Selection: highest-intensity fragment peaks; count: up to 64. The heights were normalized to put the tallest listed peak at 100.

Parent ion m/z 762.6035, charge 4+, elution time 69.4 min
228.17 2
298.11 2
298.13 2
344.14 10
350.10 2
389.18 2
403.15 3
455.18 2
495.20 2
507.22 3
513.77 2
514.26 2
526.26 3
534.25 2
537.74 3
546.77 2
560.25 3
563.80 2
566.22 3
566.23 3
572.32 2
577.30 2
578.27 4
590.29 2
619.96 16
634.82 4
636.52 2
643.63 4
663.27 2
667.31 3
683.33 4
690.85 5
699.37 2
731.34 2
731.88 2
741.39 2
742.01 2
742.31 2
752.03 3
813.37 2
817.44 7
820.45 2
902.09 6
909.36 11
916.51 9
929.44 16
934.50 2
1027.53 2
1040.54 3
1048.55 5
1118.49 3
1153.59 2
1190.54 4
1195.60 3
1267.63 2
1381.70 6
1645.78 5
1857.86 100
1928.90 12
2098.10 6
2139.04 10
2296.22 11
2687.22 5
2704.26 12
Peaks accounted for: 1027.53 = y8, 514.26 = y8(2+), 1195.60 = y10, 1645.78 = y14, 1857.86 = y16, 929.44 = y16(2+), 619.96 = y16(3+), 1928.90 = y17, 643.63 = y17(3+), 2139.04 = y19, 2704.26 = y24, 902.09 = y24(3+), 344.14 = b3, 507.22 = b4, 909.36 = b8, 1190.54 = b11, 683.33 = y12-H2O(2+), 2687.22 = y24-NH3, 663.27 = b6-H2O
Proposed sequence: DDIYSSNNPLAPDDFSTPAFSQHHLMK (confidence 90%)
Formula: C134H195N35O45S | Calculated mass: 3046.3767 Da | Precursor error: +2.7 ppm | Backbone bonds with an ion: 8 of 26 | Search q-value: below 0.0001 | From protein: Carboxypeptidase-like regulatory domain-containing protein (Fjoh_0129, A5FNP6) | Protein's organism: Flavobacterium johnsoniae | Neutral mass: 3046.385 Da | Order not shown by the fragments: D1-I3, S5-N8, P9-L10, P12-D13, D14-T17, P18-A19, F20-K27

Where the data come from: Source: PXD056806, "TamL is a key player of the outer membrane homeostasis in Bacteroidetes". organism=Flavobacterium johnsoniae. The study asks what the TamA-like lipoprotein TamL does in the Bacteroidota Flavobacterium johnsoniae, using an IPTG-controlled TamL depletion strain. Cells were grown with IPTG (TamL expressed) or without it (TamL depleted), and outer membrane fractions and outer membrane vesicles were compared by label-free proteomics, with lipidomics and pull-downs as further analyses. The sample: medium: CYE medium. The protease used was trypsin. The mass spectrometer used for acquisition was timsTOF Pro.